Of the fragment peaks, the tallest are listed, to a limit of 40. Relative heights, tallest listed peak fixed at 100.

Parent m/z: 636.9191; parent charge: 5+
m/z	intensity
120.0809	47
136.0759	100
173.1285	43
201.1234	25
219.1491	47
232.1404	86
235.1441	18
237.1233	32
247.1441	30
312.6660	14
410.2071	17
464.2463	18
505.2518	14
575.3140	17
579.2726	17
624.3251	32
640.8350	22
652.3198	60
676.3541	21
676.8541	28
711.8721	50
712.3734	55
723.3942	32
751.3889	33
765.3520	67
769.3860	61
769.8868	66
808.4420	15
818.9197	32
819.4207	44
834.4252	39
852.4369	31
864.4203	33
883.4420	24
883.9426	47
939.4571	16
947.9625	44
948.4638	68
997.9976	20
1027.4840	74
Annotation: 120.0809 [immonium F], 136.0759 [immonium Y], 173.1285 [int VT-CO], 201.1234 [int VT], 219.1491 [int FV-CO], 232.1404 [y2], 247.1441 [int FV], 505.2518 [b5], 575.3140 [y10 2+], 624.3251 [a6], 640.8350 [y11 2+], 652.3198 [b6], 676.3541 [y12 2+], 676.8541 [y12 2+ isotope], 711.8721 [y13 2+], 712.3734 [y13 2+ isotope], 723.3942 [a7], 751.3889 [b7], 769.3860 [y14 2+], 769.8868 [y14 2+ isotope], 808.4420 [y7], 818.9197 [y15 2+], 819.4207 [y15 2+ isotope], 834.4252 [b8-H2O], 852.4369 [b8], 883.4420 [y16 2+], 883.9426 [y16 2+ isotope], 939.4571 [y17-NH3 2+], 947.9625 [y17 2+], 948.4638 [y17 2+ isotope]
Match: SRGFGFVTYATVEEVDAAMNARPHKVDGR
Confidence in the match: 99%
Formula: C138H214N42O43S
Explained intensity: 80%
Cleavages seen: 14 of 28
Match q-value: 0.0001
Species: Mus musculus
Order taken from the database: S1-G5, Y9-V12, N20-R22, P23-D27, G28-R29

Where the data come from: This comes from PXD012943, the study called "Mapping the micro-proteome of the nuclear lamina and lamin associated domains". The biological source of the sample is Mus musculus. Cleavage enzyme: trypsin. The measurements used LTQ Orbitrap as the mass spectrometer and HCD for fragmentation.